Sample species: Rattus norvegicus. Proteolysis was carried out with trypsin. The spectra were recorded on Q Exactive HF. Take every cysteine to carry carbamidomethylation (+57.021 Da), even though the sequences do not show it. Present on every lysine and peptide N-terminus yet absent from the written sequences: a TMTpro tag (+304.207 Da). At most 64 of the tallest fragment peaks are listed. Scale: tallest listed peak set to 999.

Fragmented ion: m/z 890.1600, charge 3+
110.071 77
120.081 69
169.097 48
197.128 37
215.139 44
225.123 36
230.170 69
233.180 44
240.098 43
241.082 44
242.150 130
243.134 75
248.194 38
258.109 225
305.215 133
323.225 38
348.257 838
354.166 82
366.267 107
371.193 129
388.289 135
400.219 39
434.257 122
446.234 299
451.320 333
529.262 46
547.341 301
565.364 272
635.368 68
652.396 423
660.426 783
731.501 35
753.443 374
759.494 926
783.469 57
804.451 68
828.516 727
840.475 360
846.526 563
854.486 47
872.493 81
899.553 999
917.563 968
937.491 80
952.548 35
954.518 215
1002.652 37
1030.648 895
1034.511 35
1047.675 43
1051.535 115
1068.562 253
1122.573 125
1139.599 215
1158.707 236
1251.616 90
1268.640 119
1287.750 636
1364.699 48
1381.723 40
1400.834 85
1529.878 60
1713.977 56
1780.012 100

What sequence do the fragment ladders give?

A precursor at m/z 890.1600 with charge 3+ means a neutral mass of 2667.458 Da.

y-ion ladder, read starting at the C-terminus, from H2O plus a proton (19.018):
y1 451.320: +432.302 = K(+304.21)
y2 565.364: +114.044 = N
y3 652.396: +87.032 = S
y4 753.443: +101.047 = T
y5 840.475: +87.032 = S
y6 954.518: +114.043 = N
y7 1068.562: +114.044 = N
y8 1139.599: +71.037 = A
y9 1268.640: +129.041 = E
y10 1381.723: +113.083 = L/I
Whole peptide (MH+) minus the last y ion: 1286.74 = an open gap

We read the b series from the N-terminus, starting from a proton (1.007):
b1 434.257: +433.250 = E with the terminal +304.21
b2 547.341: +113.084 = L/I
b3 660.426: +113.085 = L/I
b4 759.494: +99.068 = V
b5 846.526: +87.032 = S
b6 917.563: +71.037 = A
b7 1030.648: +113.085 = L/I
b8 1158.707: +128.059 = Q
b9 1287.750: +129.043 = E
b10 1400.834: +113.084 = L/I
b11 1529.878: +129.044 = E

We match the spectrum to ELLVSALQELEANNSTSNK, calculated mass 2667.458 Da. The steps do not tell L from I, so the letters chosen there are not shown by the ladders.

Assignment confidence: almost certain, 99%
Annotated peaks: 899.553 b6-H2O | 917.563 b6 | 759.494 b4 | 1030.648 b7 | 660.426 b3 | 828.516 b5-H2O | 1287.750 b9 | 846.526 b5 | 652.396 y3 | 753.443 y4 | 840.475 y5 | 451.320 y1 | 547.341 b2 | 565.364 y2 | 1068.562 y7 | 1158.707 b8 | 258.109 int(QE) | 954.518 y6 | 1139.599 y8 | 305.215 whole tag | 242.150 int(LQ) | 371.193 int(LQE) | 1122.573 y8-NH3 | 434.257 b1 | 1268.640 y9 | 1051.535 y7-NH3 | 1251.616 y9-NH3 | 1400.834 b10 | 937.491 y6-NH3 | 243.134 int(EL) | 635.368 y3-NH3 | 1529.878 b11 | 1364.699 y10-NH3 | 215.139 int(EL-CO) | 240.098 int(QE-H2O) | 1381.723 y10 | 400.219 int(SALQ) | 1002.652 a7 | 225.123 int(EL-H2O) | 731.501 a4